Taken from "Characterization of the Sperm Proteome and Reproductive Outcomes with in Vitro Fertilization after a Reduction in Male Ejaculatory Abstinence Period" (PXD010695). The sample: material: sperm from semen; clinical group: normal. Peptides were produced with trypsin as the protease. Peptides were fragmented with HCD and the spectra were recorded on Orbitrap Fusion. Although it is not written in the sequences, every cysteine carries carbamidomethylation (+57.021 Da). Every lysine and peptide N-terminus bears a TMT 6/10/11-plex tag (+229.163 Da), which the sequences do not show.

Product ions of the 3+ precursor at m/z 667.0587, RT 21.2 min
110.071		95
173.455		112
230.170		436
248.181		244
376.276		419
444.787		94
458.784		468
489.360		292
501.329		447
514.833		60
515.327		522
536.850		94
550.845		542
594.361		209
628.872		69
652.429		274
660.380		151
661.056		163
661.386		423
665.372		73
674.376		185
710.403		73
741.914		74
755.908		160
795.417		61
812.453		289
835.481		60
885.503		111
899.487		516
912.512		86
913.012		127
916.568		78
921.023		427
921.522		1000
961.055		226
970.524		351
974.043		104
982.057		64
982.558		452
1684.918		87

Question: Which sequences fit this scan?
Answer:
1) TKNNLASCYLK | almost certain

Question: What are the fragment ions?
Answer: 376.276 is y1; 489.360 is y2; 652.429 is y3; 812.453 is y4; 899.487 is y5; 970.524 is y6; 916.568 is b4; 458.784 is b4²⁺; 515.327 is b5²⁺; 550.845 is b6²⁺; 594.361 is b7²⁺; 674.376 is b8²⁺; 755.908 is b9²⁺; 665.372 is b8-H2O²⁺; 661.056 is prec-H2O³⁺; 661.386 is prec-NH3³⁺; 230.170 is tag ion

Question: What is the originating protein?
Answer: Kinesin light chain 1 (KLC1, Q07866), residues 383 to 393; it is shared, with other genes numbering 2.

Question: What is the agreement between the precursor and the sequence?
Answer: The calculated m/z equals 667.0586; accordingly, the error equals +0.1 ppm.

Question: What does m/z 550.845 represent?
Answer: m/z: 550.845 | Ion: b6²⁺ | Description: the first 6 residues (TKNNLA), charge 2+

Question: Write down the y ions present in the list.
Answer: y1, y2, y3, y4, y5 and y6.